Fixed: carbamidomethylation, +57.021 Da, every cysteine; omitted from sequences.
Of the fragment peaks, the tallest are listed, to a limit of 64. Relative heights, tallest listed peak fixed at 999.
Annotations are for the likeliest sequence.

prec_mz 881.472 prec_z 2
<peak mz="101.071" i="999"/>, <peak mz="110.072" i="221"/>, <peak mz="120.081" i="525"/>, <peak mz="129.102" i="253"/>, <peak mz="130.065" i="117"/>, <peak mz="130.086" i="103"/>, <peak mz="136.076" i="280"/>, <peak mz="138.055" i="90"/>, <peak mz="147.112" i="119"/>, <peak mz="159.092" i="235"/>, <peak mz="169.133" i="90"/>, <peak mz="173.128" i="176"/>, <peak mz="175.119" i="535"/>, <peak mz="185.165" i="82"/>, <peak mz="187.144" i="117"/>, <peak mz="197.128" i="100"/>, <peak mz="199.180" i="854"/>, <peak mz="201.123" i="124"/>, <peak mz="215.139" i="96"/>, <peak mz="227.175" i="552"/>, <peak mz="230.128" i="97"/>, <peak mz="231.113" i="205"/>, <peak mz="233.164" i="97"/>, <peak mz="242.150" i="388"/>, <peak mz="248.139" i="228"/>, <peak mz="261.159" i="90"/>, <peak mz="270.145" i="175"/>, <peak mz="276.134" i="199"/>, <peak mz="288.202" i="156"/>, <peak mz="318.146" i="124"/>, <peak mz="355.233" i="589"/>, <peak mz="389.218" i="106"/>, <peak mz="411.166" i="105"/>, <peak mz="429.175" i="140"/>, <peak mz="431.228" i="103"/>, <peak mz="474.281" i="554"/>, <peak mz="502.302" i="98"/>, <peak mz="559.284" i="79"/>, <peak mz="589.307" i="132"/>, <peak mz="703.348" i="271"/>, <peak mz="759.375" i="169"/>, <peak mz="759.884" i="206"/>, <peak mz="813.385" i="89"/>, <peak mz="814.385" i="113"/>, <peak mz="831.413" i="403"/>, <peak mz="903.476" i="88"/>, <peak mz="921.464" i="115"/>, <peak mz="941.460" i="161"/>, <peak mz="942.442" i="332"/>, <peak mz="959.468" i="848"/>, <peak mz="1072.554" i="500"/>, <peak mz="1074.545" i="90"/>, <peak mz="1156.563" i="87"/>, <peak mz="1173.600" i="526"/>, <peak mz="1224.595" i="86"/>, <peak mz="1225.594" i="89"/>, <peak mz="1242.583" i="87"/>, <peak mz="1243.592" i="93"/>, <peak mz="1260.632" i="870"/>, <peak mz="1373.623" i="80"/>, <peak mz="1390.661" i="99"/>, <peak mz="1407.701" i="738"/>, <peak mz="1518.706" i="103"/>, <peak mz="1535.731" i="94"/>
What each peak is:
101.071: immonium Q
120.081: immonium F
159.092: immonium W
175.119: y1
187.144: int. TI-CO
197.128: int. TI-H2O
199.180: a2
215.139: int. TI
227.175: b2
242.150: int. LQ
248.139: int. QF-CO
276.134: int. QF
288.202: y2
355.233: b3
389.218: int. LQF
474.281: y3
502.302: b4
589.307: y4
703.348: y5
759.375: y12-H2O^2
814.385: y6-NH3
831.413: y6
941.460: y7-H2O
942.442: y7-NH3
959.468: y7
1072.554: y8
1156.563: y9-NH3
1173.600: y9
1260.632: y10
1407.701: y11
Match: LLQFSTIQQNDWLR [99%]
Theoretical neutral mass: 1760.9210 Da; Neutral mass: 1760.929 Da; Residues the ladder does not order: none

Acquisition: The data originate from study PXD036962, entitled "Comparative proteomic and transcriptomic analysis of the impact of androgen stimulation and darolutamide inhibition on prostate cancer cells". Sampled organism(s): Homo sapiens. Conditions of this sample: strain: VCaP; material: prostate cancer cell line. Protein digestion was performed with trypsin. Tandem mass spectra were obtained on Q Exactive Plus by means of HCD fragmentation.